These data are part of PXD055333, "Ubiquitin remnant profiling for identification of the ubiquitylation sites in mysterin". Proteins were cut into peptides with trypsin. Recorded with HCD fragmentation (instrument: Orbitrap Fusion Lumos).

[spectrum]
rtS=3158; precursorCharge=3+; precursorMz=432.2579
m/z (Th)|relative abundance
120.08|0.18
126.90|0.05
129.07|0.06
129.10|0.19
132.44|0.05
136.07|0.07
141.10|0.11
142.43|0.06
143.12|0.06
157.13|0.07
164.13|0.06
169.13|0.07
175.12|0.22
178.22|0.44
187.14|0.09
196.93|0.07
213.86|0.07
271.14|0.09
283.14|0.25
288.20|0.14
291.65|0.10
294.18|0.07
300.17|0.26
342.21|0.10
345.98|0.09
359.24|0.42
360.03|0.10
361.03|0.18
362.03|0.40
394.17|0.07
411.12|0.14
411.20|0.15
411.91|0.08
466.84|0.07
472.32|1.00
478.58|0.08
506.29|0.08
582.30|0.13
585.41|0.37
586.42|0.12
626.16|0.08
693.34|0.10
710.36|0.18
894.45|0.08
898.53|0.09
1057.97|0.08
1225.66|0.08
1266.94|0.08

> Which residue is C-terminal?
The residue is arginine (R).

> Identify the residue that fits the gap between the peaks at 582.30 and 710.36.
Peak-to-peak difference 128.06; matches glutamine (Q), residue mass 128.06.

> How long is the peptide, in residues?
Length: 11 residues.

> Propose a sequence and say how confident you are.
GK(+114.04)PANQLLALR (confident)

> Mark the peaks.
{"175.12": "y1", "288.20": "y2", "359.24": "y3", "472.32": "y4", "585.41": "y5", "898.53": "y8", "300.17": "b2", "582.30": "b5", "291.65": "b5++", "710.36": "b6", "342.21": "y3-NH3", "283.14": "b2-NH3", "693.34": "b6-NH3", "411.20": "internal PANQ"}

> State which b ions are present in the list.
b2, b5 and b6.

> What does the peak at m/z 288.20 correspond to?
It is y2 at m/z 288.20: the last 2 residues (LR), charge 1+.

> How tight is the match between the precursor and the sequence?
Theoretical m/z = 432.2578, thus error = +0.1 ppm.

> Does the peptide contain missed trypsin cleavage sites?
No, none.